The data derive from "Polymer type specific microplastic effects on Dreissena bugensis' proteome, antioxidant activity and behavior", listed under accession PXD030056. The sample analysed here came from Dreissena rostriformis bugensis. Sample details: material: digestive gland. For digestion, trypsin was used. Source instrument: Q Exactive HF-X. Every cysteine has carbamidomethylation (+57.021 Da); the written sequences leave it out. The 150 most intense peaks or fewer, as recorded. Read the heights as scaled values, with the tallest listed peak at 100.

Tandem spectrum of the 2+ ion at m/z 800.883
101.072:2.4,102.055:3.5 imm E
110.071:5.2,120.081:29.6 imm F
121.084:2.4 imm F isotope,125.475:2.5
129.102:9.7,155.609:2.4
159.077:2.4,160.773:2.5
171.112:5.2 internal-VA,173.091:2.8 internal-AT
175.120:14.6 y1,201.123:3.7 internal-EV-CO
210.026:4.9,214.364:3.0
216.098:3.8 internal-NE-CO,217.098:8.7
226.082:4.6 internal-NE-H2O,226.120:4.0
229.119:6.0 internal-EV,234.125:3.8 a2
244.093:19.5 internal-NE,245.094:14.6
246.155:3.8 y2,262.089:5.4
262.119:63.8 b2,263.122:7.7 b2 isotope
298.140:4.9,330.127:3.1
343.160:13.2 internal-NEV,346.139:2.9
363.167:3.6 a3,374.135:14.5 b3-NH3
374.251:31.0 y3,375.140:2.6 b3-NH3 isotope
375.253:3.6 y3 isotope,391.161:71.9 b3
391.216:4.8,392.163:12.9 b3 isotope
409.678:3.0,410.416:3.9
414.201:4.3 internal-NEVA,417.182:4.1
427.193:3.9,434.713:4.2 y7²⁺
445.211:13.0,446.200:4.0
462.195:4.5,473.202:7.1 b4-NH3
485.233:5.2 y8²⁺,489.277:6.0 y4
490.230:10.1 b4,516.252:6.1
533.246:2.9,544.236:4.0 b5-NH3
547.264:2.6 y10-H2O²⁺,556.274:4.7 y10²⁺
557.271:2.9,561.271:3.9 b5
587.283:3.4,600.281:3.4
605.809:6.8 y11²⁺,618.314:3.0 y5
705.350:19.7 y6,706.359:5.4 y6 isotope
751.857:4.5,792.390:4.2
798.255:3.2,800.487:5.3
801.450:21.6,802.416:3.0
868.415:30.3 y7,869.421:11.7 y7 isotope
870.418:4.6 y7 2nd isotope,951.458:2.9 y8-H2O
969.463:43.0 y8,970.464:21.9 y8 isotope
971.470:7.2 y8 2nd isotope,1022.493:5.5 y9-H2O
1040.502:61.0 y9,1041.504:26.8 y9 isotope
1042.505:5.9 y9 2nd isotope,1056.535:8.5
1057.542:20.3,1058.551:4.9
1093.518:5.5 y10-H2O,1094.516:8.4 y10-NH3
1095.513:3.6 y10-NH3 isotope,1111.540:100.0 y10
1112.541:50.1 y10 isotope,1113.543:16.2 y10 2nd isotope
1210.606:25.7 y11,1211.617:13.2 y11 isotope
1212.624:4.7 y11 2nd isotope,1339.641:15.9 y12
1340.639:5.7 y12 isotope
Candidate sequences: {"FNEVAATYSEDKAR": 0.99}
Modifications: none
Chemical formula: C69H105N19O25
Calculated mass: 1599.7529 Da
Explained intensity: 81%
Cleavages seen: 12 of 13
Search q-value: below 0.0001
Source protein: Peptidyl-prolyl cis-trans isomerase (DPMN_133066, A0A9D4FX67)
Precursor neutral mass: 1599.751 Da
Order not fixed by the main ion series: F1-N2